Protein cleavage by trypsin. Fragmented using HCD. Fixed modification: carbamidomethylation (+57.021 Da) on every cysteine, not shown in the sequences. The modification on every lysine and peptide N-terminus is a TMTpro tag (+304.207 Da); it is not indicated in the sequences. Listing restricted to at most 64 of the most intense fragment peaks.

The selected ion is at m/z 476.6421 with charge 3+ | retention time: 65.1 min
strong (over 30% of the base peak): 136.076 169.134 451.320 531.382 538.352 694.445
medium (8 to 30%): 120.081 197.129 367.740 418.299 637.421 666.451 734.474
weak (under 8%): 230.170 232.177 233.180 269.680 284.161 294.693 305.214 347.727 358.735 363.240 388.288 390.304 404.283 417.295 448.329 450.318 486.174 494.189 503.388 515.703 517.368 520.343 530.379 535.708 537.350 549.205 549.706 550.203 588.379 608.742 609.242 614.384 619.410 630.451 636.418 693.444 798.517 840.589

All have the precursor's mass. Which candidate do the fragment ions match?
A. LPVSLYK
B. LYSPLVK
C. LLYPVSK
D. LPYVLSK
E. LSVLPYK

Answer: C, LLYPVSK.

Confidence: fairly high
Peak assignments:
- imm Y, 136.076
- PV-CO internal, 169.134
- PV internal, 197.129
- y2++, 269.680
- PVS internal, 284.161
- whole tag, 305.214
- y4-H2O++, 358.735
- y4++, 367.740
- a1+, 390.304
- b1+, 418.299
- y1+, 451.320
- a2+, 503.388
- y2-H2O+, 520.343
- b2+, 531.382
- y2+, 538.352
- y3-H2O+, 619.410
- y3+, 637.421
- a3+, 666.451
- b3+, 694.445
- y4+, 734.474